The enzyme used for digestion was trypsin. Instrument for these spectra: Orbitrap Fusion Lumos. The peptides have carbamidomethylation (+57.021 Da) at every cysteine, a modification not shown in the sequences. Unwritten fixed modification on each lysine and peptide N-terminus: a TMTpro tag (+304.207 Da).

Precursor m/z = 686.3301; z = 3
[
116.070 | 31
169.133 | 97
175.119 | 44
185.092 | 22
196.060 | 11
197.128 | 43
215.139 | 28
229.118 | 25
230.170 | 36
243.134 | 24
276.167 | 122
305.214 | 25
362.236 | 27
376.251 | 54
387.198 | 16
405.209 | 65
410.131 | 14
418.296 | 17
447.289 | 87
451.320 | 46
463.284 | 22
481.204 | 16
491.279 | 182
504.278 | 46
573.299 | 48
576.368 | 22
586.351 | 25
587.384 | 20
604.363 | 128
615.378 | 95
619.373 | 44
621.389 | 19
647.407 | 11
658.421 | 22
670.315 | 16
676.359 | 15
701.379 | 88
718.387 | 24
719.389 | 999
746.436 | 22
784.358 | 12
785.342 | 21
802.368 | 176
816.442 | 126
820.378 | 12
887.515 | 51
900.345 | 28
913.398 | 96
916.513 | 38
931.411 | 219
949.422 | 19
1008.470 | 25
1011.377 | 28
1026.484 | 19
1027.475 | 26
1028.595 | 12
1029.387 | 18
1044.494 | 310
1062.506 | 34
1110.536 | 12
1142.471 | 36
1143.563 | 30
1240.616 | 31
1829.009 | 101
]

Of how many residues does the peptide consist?
Residues: 15.

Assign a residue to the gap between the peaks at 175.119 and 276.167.
The step is 101.048; threonine (T) has residue mass 101.048 and matches it.

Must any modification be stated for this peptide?
Yes; phosphorylation on S11.

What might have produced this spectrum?
GELDPVLEDNS[Phospho]VETR, 0.99

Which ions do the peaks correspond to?
175.119 y1
276.167 y2
405.209 y3
504.278 y4
900.345 y7
1029.387 y8
1142.471 y9
362.236 b1
491.279 b2
604.363 b3
719.389 b4
816.442 b5
1028.595 b7
387.198 y3-H2O
573.299 y5-H3PO4
802.368 y7-H3PO4
931.411 y8-H3PO4
1011.377 y8-H2O
1044.494 y9-H3PO4
1143.563 y10-H3PO4
1240.616 y11-H3PO4
586.351 b3-H2O
701.379 b4-H2O
463.284 a2
576.368 a3
169.133 int. PV-CO
197.128 int. PV
215.139 int. EL-CO
229.118 int. LD
243.134 int. EL
305.214 whole tag

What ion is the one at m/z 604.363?
The signal at m/z 604.363 is annotated b3: the first 3 residues (GEL), charge 1+.

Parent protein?
Latent-transforming growth factor beta-binding protein 2 (Ltbp2, O08999), residues 481 to 495.

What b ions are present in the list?
b1, b2, b3, b4, b5 and b7.